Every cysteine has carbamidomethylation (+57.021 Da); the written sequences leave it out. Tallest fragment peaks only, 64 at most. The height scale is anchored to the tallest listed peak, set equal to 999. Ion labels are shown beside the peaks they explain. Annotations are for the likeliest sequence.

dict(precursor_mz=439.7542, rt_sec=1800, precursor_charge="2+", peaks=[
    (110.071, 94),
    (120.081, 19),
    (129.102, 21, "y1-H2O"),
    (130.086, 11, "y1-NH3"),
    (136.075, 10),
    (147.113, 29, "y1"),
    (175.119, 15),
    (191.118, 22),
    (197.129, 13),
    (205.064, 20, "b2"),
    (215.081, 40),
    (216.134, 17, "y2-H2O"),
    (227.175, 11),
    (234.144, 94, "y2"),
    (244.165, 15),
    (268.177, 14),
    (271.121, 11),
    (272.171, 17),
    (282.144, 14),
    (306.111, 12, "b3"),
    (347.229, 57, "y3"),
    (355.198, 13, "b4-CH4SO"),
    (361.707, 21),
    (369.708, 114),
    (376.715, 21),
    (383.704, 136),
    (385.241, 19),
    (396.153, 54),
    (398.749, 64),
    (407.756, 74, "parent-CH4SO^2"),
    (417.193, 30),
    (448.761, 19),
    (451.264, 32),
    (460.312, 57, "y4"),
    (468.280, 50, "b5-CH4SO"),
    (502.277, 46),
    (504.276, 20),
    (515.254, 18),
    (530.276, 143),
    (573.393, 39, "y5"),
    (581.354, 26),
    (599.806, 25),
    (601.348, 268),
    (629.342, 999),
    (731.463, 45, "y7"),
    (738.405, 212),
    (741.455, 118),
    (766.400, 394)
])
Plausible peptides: {"M(+15.99)GTLLISK": 0.90}
Mods: oxidation on M1
Precursor error: -0.5 ppm
Explained intensity: 15%
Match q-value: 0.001
Cleavage: one end was not made by the enzyme
Order taken from the database: none

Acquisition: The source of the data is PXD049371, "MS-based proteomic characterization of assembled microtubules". Sample: Bos taurus. Sample details: material: purified brain tubulin; treatment: none (purified tubulin). The protease here was trypsin. Data acquired on Q Exactive HF.